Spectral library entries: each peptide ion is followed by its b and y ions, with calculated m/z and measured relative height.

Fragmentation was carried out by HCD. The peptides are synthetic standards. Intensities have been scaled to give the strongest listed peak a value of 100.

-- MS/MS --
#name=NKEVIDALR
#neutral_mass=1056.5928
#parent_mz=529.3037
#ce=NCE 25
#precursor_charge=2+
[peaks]
175.119 6 (y(1)); 243.145 47 (b(2)); 288.203 2 (y(2)); 359.240 22 (y(3)); 372.188 41 (b(3));
471.256 22 (b(4)); 472.282 36 (y(8)²⁺); 474.267 20 (y(4)); 584.340 6 (b(5)); 587.351 47 (y(5));
686.420 68 (y(6)); 699.367 7 (b(6)); 815.462 100 (y(7)); 883.488 2 (b(8))

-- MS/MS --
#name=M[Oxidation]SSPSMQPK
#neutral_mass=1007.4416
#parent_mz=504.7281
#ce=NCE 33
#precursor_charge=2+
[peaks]
147.113 38 (y(1)); 235.075 71 (b(2)); 244.166 58 (y(2)); 322.107 13 (b(3)); 344.178 33 (y(6)²⁺);
372.224 9 (y(3)); 503.265 12 (y(4)); 590.297 33 (y(5)); 687.349 100 (y(6)); 774.381 67 (y(7));
861.413 13 (y(8))

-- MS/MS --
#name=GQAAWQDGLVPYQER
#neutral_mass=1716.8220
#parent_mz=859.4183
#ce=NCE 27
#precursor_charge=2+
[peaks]
175.119 3 (y(1)); 186.087 6 (b(2)); 257.124 12 (b(3)); 304.162 3 (y(2)); 328.162 7 (b(4));
432.220 3 (y(3)); 514.241 7 (b(5)); 595.283 2 (y(4)); 642.299 4 (b(6)); 692.336 100 (y(5));
695.841 2 (y(11)²⁺); 757.326 3 (b(7)); 791.405 17 (y(6)); 904.489 2 (y(7)); 927.432 6 (b(9));
961.510 15 (y(8)); 1026.500 13 (b(10)); 1076.537 21 (y(9)); 1204.596 22 (y(10)); 1390.675 9 (y(11));
1461.712 2 (y(12))

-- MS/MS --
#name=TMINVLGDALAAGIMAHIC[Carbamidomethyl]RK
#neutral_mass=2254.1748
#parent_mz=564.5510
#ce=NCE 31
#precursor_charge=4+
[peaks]
147.113 6 (y(1)); 233.095 12 (b(2)); 303.214 2 (y(2)); 346.180 3 (b(3)); 392.716 4 (y(6)²⁺);
458.236 18 (y(7)²⁺); 460.222 9 (b(4)); 463.245 6 (y(3)); 514.778 12 (y(8)²⁺); 543.289 58 (y(9)²⁺);
559.291 25 (b(5)); 576.329 8 (y(4)); 578.808 71 (y(10)²⁺); 614.326 100 (y(11)²⁺); 670.868 28 (y(12)²⁺);
672.375 8 (b(6)); 706.387 18 (y(13)²⁺); 713.388 15 (y(5)); 763.900 5 (y(14)²⁺); 784.425 15 (y(6));
792.411 40 (y(15)²⁺); 844.423 11 (b(8)); 848.953 12 (y(16)²⁺); 915.465 35 (y(7)); 1028.549 3 (y(8));
1085.571 4 (y(9)); 1099.582 2 (b(11)); 1156.608 3 (y(10)); 1227.645 3 (y(11))

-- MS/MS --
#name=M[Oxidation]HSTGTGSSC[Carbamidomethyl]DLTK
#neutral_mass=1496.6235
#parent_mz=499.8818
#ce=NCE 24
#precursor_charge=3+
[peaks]
147.113 20 (y(1)); 248.160 24 (y(2)); 265.605 1 (b(5)²⁺); 285.102 19 (b(2)); 316.129 19 (b(6)²⁺);
318.655 12 (y(5)²⁺); 344.640 12 (b(7)²⁺); 361.245 12 (y(3)); 362.171 46 (y(6)²⁺); 372.134 7 (b(3));
388.156 8 (b(8)²⁺); 405.687 29 (y(7)²⁺); 431.672 1 (b(9)²⁺); 434.197 10 (y(8)²⁺); 476.271 28 (y(4));
484.721 8 (y(9)²⁺); 530.203 35 (b(5)); 569.200 6 (b(11)²⁺); 625.742 2 (b(12)²⁺); 631.250 29 (b(6));
636.302 74 (y(5)); 676.266 3 (b(13)²⁺); 688.272 36 (b(7)); 723.334 100 (y(6)); 775.304 7 (b(8));
810.366 39 (y(7)); 862.336 2 (b(9)); 867.388 37 (y(8)); 1137.394 2 (b(11))